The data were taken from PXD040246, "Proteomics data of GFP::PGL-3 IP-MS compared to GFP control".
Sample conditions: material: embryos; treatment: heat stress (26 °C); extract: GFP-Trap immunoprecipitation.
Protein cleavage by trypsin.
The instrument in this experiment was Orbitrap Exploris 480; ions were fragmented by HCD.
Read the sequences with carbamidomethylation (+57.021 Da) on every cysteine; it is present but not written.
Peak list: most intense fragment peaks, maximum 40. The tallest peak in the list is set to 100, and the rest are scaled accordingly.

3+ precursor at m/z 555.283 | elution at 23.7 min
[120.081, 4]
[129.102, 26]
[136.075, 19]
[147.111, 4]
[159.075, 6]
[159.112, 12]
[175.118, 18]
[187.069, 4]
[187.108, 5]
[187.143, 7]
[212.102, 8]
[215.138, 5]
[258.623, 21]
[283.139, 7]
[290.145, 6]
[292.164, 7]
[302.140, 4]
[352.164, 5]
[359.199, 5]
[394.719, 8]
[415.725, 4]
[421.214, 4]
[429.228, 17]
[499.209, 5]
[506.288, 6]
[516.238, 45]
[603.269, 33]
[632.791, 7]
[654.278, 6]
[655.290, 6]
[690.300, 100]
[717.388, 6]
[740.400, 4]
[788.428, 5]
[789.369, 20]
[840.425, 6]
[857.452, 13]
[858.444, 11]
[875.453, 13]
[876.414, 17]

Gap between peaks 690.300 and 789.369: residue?
Here the gap is 99.069, a match for valine (V) with its residue mass of 99.068.

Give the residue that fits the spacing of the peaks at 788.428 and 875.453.
That is a gap of 87.025, so it matches serine (S) (residue mass 87.032).

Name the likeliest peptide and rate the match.
YKLTPNASVSSPEDR (98%)

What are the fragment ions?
{"136.08": "Y immonium", "159.08": "AS internal", "159.11": "SV-CO internal", "175.12": "y(1)", "187.11": "SV internal", "187.14": "LT-CO internal", "212.10": "PN internal", "215.14": "LT internal", "258.62": "y(4)++", "283.14": "PNA internal", "290.15": "y(2)", "292.16": "b(2)", "302.14": "y(5)++", "359.20": "b(6)++", "394.72": "b(7)++", "429.23": "b(8)-H2O++", "499.21": "y(4)-NH3", "506.29": "b(4)", "516.24": "y(4)", "603.27": "y(5)", "690.30": "y(6)", "717.39": "b(6)", "788.43": "b(7)", "789.37": "y(7)", "857.45": "b(8)-H2O", "858.44": "b(8)-NH3", "875.45": "b(8)", "876.41": "y(8)"}

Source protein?
Trifunctional enzyme subunit alpha, mitochondrial (ech-1.2, Q9GYT0), residues 677 to 691.

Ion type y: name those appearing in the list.
y1, y2, y4, y5, y6, y7 and y8.

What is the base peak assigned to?
The signal at m/z 690.300 is annotated y(6): the last 6 residues (SSPEDR), charge 1+.

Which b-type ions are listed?
b2, b4, b6, b7 and b8.